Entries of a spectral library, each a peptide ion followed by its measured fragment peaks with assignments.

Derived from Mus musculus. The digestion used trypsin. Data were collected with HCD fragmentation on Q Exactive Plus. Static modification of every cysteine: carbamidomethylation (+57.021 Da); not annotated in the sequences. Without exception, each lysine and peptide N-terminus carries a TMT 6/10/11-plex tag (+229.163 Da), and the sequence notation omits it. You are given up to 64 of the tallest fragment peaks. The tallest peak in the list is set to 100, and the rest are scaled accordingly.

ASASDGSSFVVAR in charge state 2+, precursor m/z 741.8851
230.169|100 intact tag;
175.118|89 y1;
822.445|78 y8;
120.081|61 imm. F;
661.333|53 b5;
1325.645|46;
301.206|41 b1;
678.375|37;
273.211|32 a1;
892.417|30 b8;
874.406|29 b8-H2O;
1324.644|28;
1327.653|28;
1039.485|28 b9;
388.238|28 b2;
1182.571|25 y12;
246.155|24 y2;
158.092|22 y1-NH3;
229.129|22 y2-NH3;
732.882|20 precursor-H2O++;
159.091|17;
560.277|16;
710.374|16;
428.702|14;
459.275|14 b3;
1138.556|14 b10;
805.382|12 b7;
1095.533|12 y11;
360.243|11 a2;
1253.611|11;
328.197|11 y3-NH3;
437.707|11;
116.071|10;
718.353|10 b6;
546.306|10 b4;
659.344|10;
188.159|9;
1024.503|9 y10;
1021.471|9 b9-H2O;
359.680|9;
112.087|9 imm. R-NH3;
431.279|9 a3;
1308.634|9;
1011.486|8 a9;
511.240|8;
114.066|8;
1237.620|8 b11;
186.153|8;
345.223|8 y3;
415.250|8;
787.375|8 b7-H2O;
262.659|7;
937.469|7 y9;
176.159|7;
726.884|7;
1307.622|7;
136.075|6;
173.149|6;
344.212|6;
591.357|6 y5;
110.071|6;
1007.486|6;
1094.515|5;
612.354|5
Estimated confidence: near certain

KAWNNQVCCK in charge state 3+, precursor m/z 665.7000
230.170|100 intact tag;
696.336|59 y3;
600.848|50 b6++;
660.358|46 precursor-NH3+++ isotope;
537.316|36 b5++ isotope;
586.850|35;
376.275|33 y1;
536.819|33 b5++;
536.306|29 y2;
545.332|27;
408.778|27;
479.797|26 b4++;
919.984|25;
795.404|25 y4;
252.990|25;
660.025|23 precursor-NH3+++;
248.180|23;
329.736|22 b2++;
919.481|17;
315.738|16;
587.426|15 b1;
422.776|15 b3++;
294.217|15 b1++;
522.821|14;
465.800|13;
650.381|12 b7++;
280.220|12;
592.333|10 b6-NH3++;
110.072|9;
1072.627|9 b5;
175.119|8;
188.160|8;
136.076|8;
910.969|8;
578.838|8;
589.629|7;
176.160|7;
958.589|7 b4;
578.337|7;
918.985|6;
133.043|6 imm. C(cam);
654.684|6;
432.312|6;
906.437|6 y5-NH3;
348.672|6 y3++;
538.310|6;
658.468|5 b2;
1200.683|5 b6;
173.149|5;
559.432|5 a1;
186.153|5;
627.869|5;
178.064|5;
730.897|5;
883.962|5;
175.156|5;
430.301|5;
844.545|4 b3;
109.076|4;
263.192|4;
644.692|4;
183.113|4;
805.387|4;
243.109|4 internal NQ
Estimated confidence: near certain

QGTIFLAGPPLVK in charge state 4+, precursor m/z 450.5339
120.081|100 imm. F;
376.274|79 y1;
475.342|73 y2;
516.296|63 b3;
629.379|51 b4;
315.177|51;
685.478|49 y4;
776.446|37 b5;
391.769|30 y5++;
230.169|24 intact tag;
498.285|22 b3-H2O;
415.249|18 b2;
588.426|18 y3;
488.301|17 a3;
358.227|13 b1;
155.081|13 internal GP;
343.243|12 y4++;
183.149|12 internal PL-CO;
321.091|12;
233.164|11 internal IF-CO;
601.385|11 a4;
235.649|10;
388.728|9;
472.270|9;
445.269|9;
211.143|8 internal PL;
261.159|8 internal IF;
611.368|8 b4-H2O;
248.180|7;
249.646|7;
252.133|7 internal GPP;
1017.589|7 b8;
389.214|6 internal FLAG;
308.195|6 internal PPL;
889.529|5 b6;
185.128|5 internal LA;
242.148|5 internal LAG;
748.451|4 a5;
212.138|4;
330.233|4 a1;
782.530|4 y5;
158.964|4;
486.269|4;
103.054|4;
481.289|4;
337.222|3;
585.354|3;
157.133|3 internal LA-CO;
839.551|3 y6;
365.216|3 internal GPPL;
123.080|3;
480.788|3;
226.117|3 internal AGP;
292.191|3;
331.253|3;
167.117|3;
339.201|3 internal LAGP;
110.071|3;
375.270|2;
227.136|2;
557.358|2;
221.076|2;
398.221|2 b2-NH3;
176.159|2
Estimated confidence: near certain

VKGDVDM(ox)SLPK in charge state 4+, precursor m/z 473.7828
536.822|100 b6++;
429.775|74 b4++;
230.169|72 intact tag;
376.274|42 y1;
302.238|28;
301.229|26;
610.339|22 b7++;
237.167|22 y2++;
110.072|19;
248.180|18;
479.309|15 b5++;
612.851|15;
578.340|12;
653.854|11 b8++;
621.856|11;
644.850|11 b8-H2O++;
536.321|11;
607.858|10;
487.822|9;
329.237|7 b1;
175.118|6;
286.207|6;
201.167|6;
120.081|6;
408.903|5;
639.857|5;
367.228|5;
514.318|5;
429.273|5;
344.249|5;
662.332|5;
465.312|5;
399.571|4;
173.149|4;
622.410|4;
188.159|4;
500.828|4;
790.504|4;
176.159|3;
343.750|3 b2++;
229.166|3;
789.507|3;
592.348|3;
386.231|3;
386.259|3;
393.783|3;
505.316|3;
217.065|3;
393.568|3;
262.207|3;
200.164|3;
393.233|3;
400.200|3;
389.208|3;
186.153|3;
916.508|3;
385.896|3;
456.337|2;
173.129|2;
136.076|2;
182.045|2;
402.900|2;
535.348|2;
283.205|2
Estimated confidence: near certain

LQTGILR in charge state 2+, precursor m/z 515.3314
175.118|100 y1;
230.169|64 intact tag;
185.164|49;
629.378|48 b4;
817.436|36;
742.461|35 b5;
872.529|29;
874.539|29;
158.091|23 y1-NH3;
343.252|19 b1;
315.257|17 a1;
271.175|17 y2-NH3;
460.285|17;
702.409|17;
714.466|15 a5;
483.721|14;
156.112|14;
871.528|14;
573.368|13;
213.158|13;
471.310|12 b2;
245.075|11;
110.071|11;
687.412|10 y6;
473.327|10;
112.087|10 imm. R-NH3;
930.519|9;
116.070|9;
800.494|8;
306.187|8;
248.179|8;
277.677|8;
115.086|8;
559.353|8 y5;
358.159|8;
441.195|7;
493.318|6;
188.158|6;
855.551|6 b6;
215.137|6;
694.944|6;
572.358|6 b3;
229.128|5;
120.080|5;
376.273|5;
107.967|5;
459.206|5;
641.415|4;
288.201|4 y2;
684.399|4;
506.327|4 precursor-H2O++;
857.512|4;
136.075|4;
458.306|4 y4;
272.159|4 internal TGI;
197.127|4;
158.963|4;
585.352|4;
522.850|4;
694.441|4;
377.236|4;
201.122|4;
217.081|4;
342.211|4
Estimated confidence: near certain

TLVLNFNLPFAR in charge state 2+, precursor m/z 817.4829
230.169|100 intact tag;
120.081|92 imm. F;
175.118|65 y1;
371.104|56;
444.300|54 b2;
331.217|51 b1;
543.369|45 b3;
631.341|34;
471.311|33;
759.397|33;
842.435|31;
860.446|30;
1478.830|29;
303.222|28 a1;
979.518|28;
1007.513|28;
248.180|26;
1477.831|26;
1092.598|25;
358.227|25;
421.722|25;
490.276|23 y4;
530.169|22;
428.126|22;
473.248|22 y4-NH3;
770.493|22 b5;
1476.837|19;
287.191|19;
1191.667|18;
1032.610|18;
217.133|18;
671.425|17;
1304.759|16;
1405.794|16;
110.071|16;
656.452|16 b4;
109.076|16;
515.374|15 a3;
416.305|15 a2;
832.449|15;
158.092|14 y1-NH3;
245.128|14;
641.343|14;
485.281|13;
406.247|13;
430.728|12;
785.970|12;
795.974|11;
250.118|11;
1031.605|11 b7;
176.159|11;
173.149|11;
188.159|11;
918.561|10;
262.118|10;
976.550|10;
443.318|10;
228.134|10;
603.351|10;
136.075|10;
201.102|10;
212.102|10;
577.742|10;
1145.682|10
Estimated confidence: near certain